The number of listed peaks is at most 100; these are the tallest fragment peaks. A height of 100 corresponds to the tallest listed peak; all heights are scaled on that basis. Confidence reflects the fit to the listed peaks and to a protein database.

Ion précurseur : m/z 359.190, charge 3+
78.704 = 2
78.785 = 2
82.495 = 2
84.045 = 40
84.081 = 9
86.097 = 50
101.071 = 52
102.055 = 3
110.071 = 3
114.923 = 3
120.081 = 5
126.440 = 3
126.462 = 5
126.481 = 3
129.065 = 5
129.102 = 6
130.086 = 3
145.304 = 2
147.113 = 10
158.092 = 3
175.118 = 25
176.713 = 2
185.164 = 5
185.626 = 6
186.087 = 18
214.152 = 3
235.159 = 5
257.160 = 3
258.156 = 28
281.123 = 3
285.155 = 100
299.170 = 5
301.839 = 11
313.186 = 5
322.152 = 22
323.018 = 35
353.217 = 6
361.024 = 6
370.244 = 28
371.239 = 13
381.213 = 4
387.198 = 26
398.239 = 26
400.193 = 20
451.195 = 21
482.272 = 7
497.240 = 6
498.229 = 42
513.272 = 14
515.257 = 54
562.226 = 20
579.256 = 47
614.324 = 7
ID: VGQIVQEM[Oxidation]R (almost certain)
From protein: Elongation factor 2 (SMACR_00852, A0A8S9A7J5); Neutral mass: 1074.548 Da; Residues the ladder does not order: V1-Q3
What each peak is: 84.045: immonium E-H2O | 86.097: immonium L/I | 101.071: immonium Q | 102.055: immonium E | 129.102: a2 | 158.092: y1-NH3 | 175.118: y1 | 186.087: internal GQ | 257.160: a3 | 258.156: y2-CH4SO | 281.123: y4-H2O++ | 285.155: b3 | 299.170: internal GQI | 322.152: y2 | 370.244: a4 | 381.213: b4-NH3 | 387.198: y6-H2O++ | 398.239: b4 | 451.195: y3 | 515.257: y4-CH4SO | 562.226: y4-NH3 | 579.256: y4 | 614.324: y5-CH4SO

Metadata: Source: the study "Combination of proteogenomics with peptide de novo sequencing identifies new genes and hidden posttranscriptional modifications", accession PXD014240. This sample is of Sordaria macrospora origin. Recorded for this sample: strain: R19027 (wild type); genotype: wild type; genome: PRJNA391581; material: mycelium; time: 7 days; medium: BMM liquid medium; method: trypsin digestion, pH 8. Digestion was done with trypsin.